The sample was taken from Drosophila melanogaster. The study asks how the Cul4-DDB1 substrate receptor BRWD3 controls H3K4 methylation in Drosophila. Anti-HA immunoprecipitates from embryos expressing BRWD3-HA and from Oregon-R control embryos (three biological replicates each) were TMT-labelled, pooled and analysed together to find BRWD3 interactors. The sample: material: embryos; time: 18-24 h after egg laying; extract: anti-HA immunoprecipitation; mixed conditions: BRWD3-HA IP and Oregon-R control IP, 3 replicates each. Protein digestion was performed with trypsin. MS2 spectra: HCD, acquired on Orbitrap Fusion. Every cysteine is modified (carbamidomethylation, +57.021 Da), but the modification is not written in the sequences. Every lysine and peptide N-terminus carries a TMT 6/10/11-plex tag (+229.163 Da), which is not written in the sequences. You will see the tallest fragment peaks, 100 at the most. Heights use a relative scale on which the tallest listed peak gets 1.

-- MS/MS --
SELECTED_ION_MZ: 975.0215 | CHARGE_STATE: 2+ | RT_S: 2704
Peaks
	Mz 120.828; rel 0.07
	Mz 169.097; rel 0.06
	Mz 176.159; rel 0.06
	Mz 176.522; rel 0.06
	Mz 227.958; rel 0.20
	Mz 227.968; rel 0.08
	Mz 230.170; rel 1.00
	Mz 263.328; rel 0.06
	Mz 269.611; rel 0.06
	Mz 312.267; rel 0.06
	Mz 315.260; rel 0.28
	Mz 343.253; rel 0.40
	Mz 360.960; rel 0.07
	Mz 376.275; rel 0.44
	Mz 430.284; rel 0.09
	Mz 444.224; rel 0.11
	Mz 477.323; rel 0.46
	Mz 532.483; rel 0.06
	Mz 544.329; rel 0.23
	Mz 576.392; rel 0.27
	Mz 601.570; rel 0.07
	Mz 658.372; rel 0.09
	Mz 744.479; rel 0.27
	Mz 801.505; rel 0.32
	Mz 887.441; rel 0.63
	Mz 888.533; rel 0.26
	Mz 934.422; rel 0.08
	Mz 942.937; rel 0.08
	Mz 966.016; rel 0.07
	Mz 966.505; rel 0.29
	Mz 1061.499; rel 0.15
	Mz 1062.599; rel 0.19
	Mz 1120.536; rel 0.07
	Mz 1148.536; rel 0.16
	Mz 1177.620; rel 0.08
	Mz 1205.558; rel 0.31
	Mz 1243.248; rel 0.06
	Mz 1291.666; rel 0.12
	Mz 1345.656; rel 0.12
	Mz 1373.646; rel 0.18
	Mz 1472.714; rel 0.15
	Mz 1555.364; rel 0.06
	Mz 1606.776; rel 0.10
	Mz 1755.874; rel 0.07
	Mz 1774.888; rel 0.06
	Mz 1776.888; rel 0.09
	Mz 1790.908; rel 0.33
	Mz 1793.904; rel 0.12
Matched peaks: 230.170 cleaved tag; 887.441 b6+; 477.323 y2+; 376.275 y1+; 343.253 b1+; 801.505 y6+; 1205.558 b10+; 966.505 parent-NH3++; 315.260 a1+; 576.392 y3+; 744.479 y5+; 888.533 y7+; 544.329 b3+; 1062.599 y9+; 1373.646 b12+; 1148.536 b9+; 1472.714 b13+; 1061.499 b8+; 1345.656 a12+; 1291.666 y11+; 1606.776 y14+; 430.284 b2+; 658.372 b4+; 1177.620 y10+; 966.016 parent-H2O++; 1120.536 a9+; 169.097 PA internal
Matches:
* LSNNNDSSSGPAVTK - very strong
Modified residues: only the fixed ones | Elemental formula: C75[13C]8H139N21[15N]2O30 | Error: +0.9 ppm | Backbone bonds with an ion: 12 of 14 | Species: Drosophila melanogaster